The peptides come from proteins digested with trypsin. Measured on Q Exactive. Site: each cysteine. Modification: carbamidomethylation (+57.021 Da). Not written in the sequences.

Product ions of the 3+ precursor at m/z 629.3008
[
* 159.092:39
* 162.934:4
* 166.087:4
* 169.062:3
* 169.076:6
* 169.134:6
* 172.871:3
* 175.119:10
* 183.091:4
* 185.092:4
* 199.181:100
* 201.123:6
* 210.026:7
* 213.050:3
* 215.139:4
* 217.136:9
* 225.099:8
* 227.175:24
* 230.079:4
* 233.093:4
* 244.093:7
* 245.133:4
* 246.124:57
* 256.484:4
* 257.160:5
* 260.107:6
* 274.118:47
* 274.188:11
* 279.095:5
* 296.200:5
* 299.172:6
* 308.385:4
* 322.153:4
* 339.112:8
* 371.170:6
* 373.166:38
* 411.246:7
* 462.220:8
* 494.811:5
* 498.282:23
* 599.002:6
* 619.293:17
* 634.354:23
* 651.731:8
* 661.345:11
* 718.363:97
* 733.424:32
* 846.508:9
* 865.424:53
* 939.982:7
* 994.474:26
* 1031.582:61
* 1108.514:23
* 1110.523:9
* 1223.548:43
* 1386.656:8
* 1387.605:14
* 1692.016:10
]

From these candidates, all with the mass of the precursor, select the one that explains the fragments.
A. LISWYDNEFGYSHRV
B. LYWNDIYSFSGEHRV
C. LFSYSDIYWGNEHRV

A. The number of matched b and y ions is 10 for A, 2 for B and 2 for C.

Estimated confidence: 0.99
Interpreted peaks:
- 274.188: y2
- 411.246: y3
- 498.282: y4
- 661.345: y5
- 718.363: y6
- 865.424: y7
- 994.474: y8
- 1108.514: y9
- 1223.548: y10
- 227.175: b2
- 257.160: y2-NH3
- 296.200: b3-H2O
- 199.181: a2
- 201.123: internal IS
- 225.099: internal SH
- 230.079: internal DN
- 244.093: internal NE
- 246.124: internal SW-CO
- 274.118: internal SW
- 279.095: internal YD
- 159.092: imm. W